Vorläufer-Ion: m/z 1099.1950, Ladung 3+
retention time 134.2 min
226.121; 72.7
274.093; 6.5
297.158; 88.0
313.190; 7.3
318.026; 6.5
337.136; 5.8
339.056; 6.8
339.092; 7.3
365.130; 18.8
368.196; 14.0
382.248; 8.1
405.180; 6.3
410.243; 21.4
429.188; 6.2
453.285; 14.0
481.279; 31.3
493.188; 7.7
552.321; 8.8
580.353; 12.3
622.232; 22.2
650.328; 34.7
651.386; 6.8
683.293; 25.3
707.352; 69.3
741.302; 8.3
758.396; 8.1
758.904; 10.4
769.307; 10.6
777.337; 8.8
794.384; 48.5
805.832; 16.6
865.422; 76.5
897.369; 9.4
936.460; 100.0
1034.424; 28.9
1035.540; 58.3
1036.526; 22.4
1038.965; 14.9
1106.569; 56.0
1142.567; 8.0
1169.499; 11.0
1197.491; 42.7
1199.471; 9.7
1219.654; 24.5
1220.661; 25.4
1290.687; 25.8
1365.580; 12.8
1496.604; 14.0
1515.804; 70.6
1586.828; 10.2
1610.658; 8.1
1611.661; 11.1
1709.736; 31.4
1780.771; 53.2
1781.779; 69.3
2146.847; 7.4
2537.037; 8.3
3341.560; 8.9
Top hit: [+57.0215]-FC[+57.0215]QEFQHYPAMGGVAPQALAVAASGPGSSFR (50%); else another sequence or form (50%)
Peak assignments:
y6	650.328
y7	707.352
y8	794.384
y9	865.422
y10	936.460
y11	1035.540
y12	1106.569
y13	1219.654
y14	1290.687
y16	1515.804
y16 2+	758.396
y17	1586.828
b2	365.130
b3	493.188
b4	622.232
b5	769.307
b6	897.369
b7	1034.424
b8	1197.491
b10	1365.580
b10 2+	683.293
b11	1496.604
b13	1610.658
b13 2+	805.832
b14	1709.736
b15	1780.771
b18 2+	1038.965
a2	337.136
a8	1169.499
int PQ	226.121
int APQ	297.158
int QAL	313.190
int APQA	368.196
int QEF	405.180
int PQAL	410.243
int QHY	429.188
int PQALA	481.279
int PQALAV	580.353
y16 2+ isotope	758.904
y13 isotope	1220.661
b13 isotope	1611.661
b15 isotope	1781.779

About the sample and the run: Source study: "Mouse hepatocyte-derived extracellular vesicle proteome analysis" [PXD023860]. The biological material was derived from Mus musculus. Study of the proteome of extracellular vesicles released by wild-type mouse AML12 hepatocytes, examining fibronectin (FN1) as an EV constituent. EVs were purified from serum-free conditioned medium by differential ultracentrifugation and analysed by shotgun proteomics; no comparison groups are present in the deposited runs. Conditions of this sample: strain: AML12; material: extracellular vesicles from hepatocyte conditioned medium; genotype: wild type; medium: serum-free medium; time: 48 h conditioning; extract: ultracentrifugation EV pellet. Enzyme: trypsin. The instrument was Q Exactive.